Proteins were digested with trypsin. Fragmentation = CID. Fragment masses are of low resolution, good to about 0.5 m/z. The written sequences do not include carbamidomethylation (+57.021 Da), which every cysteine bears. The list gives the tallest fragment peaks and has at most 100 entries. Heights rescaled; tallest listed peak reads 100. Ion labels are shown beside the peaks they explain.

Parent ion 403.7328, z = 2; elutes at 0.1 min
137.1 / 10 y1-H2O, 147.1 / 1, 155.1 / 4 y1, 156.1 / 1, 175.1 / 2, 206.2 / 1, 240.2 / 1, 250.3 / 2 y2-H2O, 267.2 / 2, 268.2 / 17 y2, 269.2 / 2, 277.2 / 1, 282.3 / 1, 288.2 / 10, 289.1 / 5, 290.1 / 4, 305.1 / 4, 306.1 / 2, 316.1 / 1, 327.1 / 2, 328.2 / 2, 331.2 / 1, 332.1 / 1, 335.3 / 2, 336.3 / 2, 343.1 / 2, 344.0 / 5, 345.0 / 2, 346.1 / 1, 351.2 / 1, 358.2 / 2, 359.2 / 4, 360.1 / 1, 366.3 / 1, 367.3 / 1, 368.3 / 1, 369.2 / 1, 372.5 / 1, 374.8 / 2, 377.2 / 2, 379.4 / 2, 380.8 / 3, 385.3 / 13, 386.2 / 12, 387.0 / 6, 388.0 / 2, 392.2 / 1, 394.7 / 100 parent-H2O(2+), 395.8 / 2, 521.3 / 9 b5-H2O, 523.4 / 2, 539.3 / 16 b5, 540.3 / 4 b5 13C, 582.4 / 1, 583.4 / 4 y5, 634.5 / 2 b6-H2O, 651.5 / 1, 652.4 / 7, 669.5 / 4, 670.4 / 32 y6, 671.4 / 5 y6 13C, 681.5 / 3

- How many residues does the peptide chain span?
  Its length is 7 residues.

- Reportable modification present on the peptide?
  Yep: a heavy SILAC label on K1 and a heavy SILAC label on K7.

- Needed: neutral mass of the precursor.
  805.451 Da, obtained as 2 × (m/z − 1.00728).

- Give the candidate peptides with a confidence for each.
  K(+8)SGEEIK(+8) 0.95

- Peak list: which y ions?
  y1, y2, y5 and y6.

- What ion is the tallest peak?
  The ion parent-H2O(2+) accounts for m/z 394.7: the whole peptide after loss of water.